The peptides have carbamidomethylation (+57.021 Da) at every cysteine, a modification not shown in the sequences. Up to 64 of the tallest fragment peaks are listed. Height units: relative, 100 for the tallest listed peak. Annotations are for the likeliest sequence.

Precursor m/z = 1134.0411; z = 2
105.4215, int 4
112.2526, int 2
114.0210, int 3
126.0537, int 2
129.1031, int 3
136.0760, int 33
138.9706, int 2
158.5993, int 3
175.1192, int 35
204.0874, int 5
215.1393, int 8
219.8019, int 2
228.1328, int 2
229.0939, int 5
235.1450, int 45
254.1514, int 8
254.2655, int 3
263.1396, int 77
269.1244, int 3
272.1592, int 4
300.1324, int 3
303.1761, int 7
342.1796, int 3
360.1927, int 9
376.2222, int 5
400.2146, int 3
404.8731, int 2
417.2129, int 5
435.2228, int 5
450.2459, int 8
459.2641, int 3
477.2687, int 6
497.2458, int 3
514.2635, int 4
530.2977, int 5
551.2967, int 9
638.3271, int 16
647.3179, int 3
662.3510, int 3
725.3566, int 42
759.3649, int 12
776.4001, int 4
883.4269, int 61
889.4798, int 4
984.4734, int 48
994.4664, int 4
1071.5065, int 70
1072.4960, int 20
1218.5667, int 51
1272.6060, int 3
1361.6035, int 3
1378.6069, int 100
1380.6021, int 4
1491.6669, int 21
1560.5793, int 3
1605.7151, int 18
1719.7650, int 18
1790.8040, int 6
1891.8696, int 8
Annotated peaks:
- 136.0760: Y immonium
- 175.1192: y1
- 215.1393: internal IT
- 228.1328: internal NL
- 229.0939: internal NN
- 235.1450: a2
- 263.1396: b2
- 300.1324: internal ANN
- 303.1761: y2
- 342.1796: internal NNL
- 376.2222: b3
- 450.2459: y3
- 459.2641: b4-H2O
- 477.2687: b4
- 530.2977: b5-H2O
- 551.2967: y4
- 638.3271: y5
- 662.3510: b6
- 725.3566: y6
- 759.3649: b7-NH3
- 776.4001: b7
- 883.4269: y8
- 889.4798: b8
- 984.4734: y9
- 994.4664: y18-NH3++
- 1071.5065: y10
- 1218.5667: y11
- 1378.6069: y12
- 1605.7151: y14
- 1719.7650: y15
- 1790.8040: y16
- 1891.8696: y17
Suggested sequence: VYITANNLCFSTGTSSTFQR [99%]
Modified residues: only the fixed ones | Precursor mass error: -0.5 ppm | Share of listed intensity explained: 84% | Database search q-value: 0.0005 | Protein: GRAM domain-containing protein (Tb09.160.5200, Q38EN1) | Location: 157-176 | Organism: Trypanosoma brucei | Neutral mass: 2266.068 Da | Residues the ladder does not order: V1-Y2, G13-T14

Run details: The material is from Trypanosoma brucei. Sample conditions: material: cells; time: bloodstream form. The protease here was trypsin. Instrument: Q Exactive. Where isotope peaks gave a fragment's charge, it was converted to its singly charged m/z.